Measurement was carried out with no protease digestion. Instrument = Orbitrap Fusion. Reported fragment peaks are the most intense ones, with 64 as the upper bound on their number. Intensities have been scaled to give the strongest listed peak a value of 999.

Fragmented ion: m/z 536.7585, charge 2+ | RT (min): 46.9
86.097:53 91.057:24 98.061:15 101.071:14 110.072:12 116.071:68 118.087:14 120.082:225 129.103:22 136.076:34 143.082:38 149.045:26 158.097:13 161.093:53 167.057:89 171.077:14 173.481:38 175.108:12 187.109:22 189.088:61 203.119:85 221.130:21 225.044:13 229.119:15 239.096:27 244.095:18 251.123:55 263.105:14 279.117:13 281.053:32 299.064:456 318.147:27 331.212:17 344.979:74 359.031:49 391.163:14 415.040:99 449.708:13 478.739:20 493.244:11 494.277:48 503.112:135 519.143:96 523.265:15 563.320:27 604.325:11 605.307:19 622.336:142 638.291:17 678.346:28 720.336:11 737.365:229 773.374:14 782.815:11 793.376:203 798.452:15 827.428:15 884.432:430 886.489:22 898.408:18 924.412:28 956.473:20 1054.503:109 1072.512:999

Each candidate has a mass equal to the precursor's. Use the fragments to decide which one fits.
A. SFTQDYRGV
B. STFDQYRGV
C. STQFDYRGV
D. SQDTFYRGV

Pick B, STFDQYRGV.

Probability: 99%
Fragment matches: 118.087 = y1, 175.108 = y2, 331.212 = y3, 494.277 = y4, 622.336 = y5, 737.365 = y6, 884.432 = y7, 493.244 = y8++, 189.088 = b2, 898.408 = b7, 449.708 = b7++, 605.307 = y5-NH3, 720.336 = y6-NH3, 171.077 = b2-H2O, 318.147 = b3-H2O, 161.093 = a2, 1072.512 = prec, 391.163 = int FDQ, 101.071 = immonium Q, 120.082 = immonium F, 136.076 = immonium Y
Probably co-isolated: FMDDTSRSI (2+), giving 279.117 = b2, 563.320 = y5, 678.346 = y6, 793.376 = y7, 924.412 = y8